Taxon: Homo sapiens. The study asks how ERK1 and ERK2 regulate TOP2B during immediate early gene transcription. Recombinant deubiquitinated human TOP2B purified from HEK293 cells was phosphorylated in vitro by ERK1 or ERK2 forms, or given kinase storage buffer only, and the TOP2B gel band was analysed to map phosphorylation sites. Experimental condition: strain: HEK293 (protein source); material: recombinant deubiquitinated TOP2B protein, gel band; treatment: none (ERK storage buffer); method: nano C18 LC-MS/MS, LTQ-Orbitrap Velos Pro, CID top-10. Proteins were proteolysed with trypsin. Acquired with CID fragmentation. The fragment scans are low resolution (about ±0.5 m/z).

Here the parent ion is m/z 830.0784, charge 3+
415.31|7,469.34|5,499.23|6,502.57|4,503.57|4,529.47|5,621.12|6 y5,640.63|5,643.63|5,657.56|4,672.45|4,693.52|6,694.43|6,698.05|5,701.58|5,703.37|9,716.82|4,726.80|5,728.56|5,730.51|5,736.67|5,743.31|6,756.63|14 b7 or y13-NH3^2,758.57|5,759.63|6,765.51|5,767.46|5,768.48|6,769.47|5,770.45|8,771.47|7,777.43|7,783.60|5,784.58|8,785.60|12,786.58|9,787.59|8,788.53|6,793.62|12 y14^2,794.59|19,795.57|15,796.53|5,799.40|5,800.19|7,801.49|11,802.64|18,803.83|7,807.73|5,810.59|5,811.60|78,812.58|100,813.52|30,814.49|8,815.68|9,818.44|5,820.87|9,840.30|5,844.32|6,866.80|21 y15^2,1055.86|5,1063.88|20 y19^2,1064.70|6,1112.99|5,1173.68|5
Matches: {"VYVPALIFGQLLTSSN[+0.9840]YDDDEK": 0.20, "VYVPALIFGQ[+0.9840]LLTSSNYDDDEK": 0.15, "VYVPALIFGQLLTSSNYDDDEK at M+1": 0.10}